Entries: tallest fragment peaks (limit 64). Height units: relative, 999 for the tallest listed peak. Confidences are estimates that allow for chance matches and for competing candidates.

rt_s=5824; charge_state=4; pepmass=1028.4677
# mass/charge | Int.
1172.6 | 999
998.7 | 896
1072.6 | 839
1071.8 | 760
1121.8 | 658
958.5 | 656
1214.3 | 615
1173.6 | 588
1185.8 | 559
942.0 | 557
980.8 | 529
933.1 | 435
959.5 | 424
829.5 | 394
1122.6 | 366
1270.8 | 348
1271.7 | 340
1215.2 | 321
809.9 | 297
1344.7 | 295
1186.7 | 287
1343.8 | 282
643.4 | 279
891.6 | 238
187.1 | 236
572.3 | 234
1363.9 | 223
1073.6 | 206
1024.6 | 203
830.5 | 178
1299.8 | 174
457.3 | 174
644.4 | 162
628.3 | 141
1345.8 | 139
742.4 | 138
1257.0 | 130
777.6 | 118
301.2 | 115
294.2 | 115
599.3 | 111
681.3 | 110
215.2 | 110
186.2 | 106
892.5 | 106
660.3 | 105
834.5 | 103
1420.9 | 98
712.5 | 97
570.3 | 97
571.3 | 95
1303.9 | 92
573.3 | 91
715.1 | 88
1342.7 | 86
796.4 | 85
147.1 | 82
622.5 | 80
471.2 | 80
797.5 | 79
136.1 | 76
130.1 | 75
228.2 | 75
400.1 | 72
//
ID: DQGSRHDSEQDNSD[Dehydrated]NNTIFVQGLGENVTIESVADYFK (prob. 0.30); else DQGSRHDSEQDNS[Dehydrated]DNNTIFVQGLGENVTIESVADYFK (prob. 0.20); else DQGSRHDSEQD[Dehydrated]NSDNNTIFVQGLGENVTIESVADYFK (prob. 0.05); else DQGSRHDSE[Dehydrated]QDNSDNNTIFVQGLGENVTIESVADYFK (prob. 0.05)
The doubt is over which residue is modified.
Precursor neutral mass: 4109.842 Da
Peak labels (best match):
mz,ion
147.1,y1
294.2,y2
457.3,y3
572.3,y4
643.4,y5
742.4,y6
829.5,y7
958.5,y8
1172.6,y10
1271.7,y11
301.2,b3
681.3,b6
796.4,b7
628.3,b11++
834.5,b15++
891.6,b16++
942.0,b17++
998.7,b18++
715.1,b19+++
1121.8,b20++
1185.8,b21++
1214.3,b22++
809.9,b22+++
1270.8,b23++
1363.9,b25++
1420.9,b26++
980.8,b27+++
130.1,y1-NH3
1071.8,y9 or b19++
136.1,imm(Y)
573.3,y4 13C
830.5,y7 13C
959.5,y8 13C
1173.6,y10 13C

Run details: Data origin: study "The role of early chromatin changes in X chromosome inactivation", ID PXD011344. Derived from Mus musculus. Recorded for this sample: strain: TX1072 female embryonic stem cell line or derived clone; material: embryonic stem cell nuclear extract; extract: anti-FLAG immunoprecipitation, on-bead digest. The proteins were cleaved with trypsin. Instrument: Orbitrap Fusion; fragmentation: HCD. Fragments were measured at unit resolution, so match them within 0.5 m/z.